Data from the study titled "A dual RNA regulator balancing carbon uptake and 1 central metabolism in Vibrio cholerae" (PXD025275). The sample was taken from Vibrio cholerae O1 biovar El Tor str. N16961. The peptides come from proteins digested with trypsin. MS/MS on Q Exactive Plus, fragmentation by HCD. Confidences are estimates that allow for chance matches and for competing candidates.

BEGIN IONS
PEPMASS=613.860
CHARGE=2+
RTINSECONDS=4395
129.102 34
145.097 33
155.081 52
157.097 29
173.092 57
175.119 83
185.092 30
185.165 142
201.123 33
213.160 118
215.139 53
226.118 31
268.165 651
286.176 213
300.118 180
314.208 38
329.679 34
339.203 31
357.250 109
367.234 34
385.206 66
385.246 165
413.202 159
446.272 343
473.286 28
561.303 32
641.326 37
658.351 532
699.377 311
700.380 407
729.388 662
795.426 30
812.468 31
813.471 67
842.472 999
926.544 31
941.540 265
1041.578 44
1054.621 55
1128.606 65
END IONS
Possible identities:
#1 ATLVIAPDTGIR 0.99
Modified residues: none
Elemental formula: C54H95N15O17
Intensity explained: 75%
Bonds covered: 8 of 11
Protein match: Lipopolysaccharide biosynthesis protein, putative (VC_0235, Q9KVB1)
Protein positions: 272-283
Protein's organism: Vibrio cholerae
Precursor neutral mass: 1225.705 Da
Interpreted peaks: {"842.47": "y8", "729.39": "y7", "268.17": "b3-H2O", "658.35": "y6", "446.27": "y4", "941.54": "y9", "286.18": "b3", "385.25": "b4", "185.17": "internal LV-CO", "213.16": "internal LV", "357.25": "a4", "175.12": "y1", "173.09": "b2", "1054.62": "y10", "215.14": "internal TL", "155.08": "b2-H2O", "314.21": "internal TLV", "641.33": "y6-NH3", "329.68": "y6^2", "367.23": "b4-H2O", "145.10": "a2", "561.30": "y5"}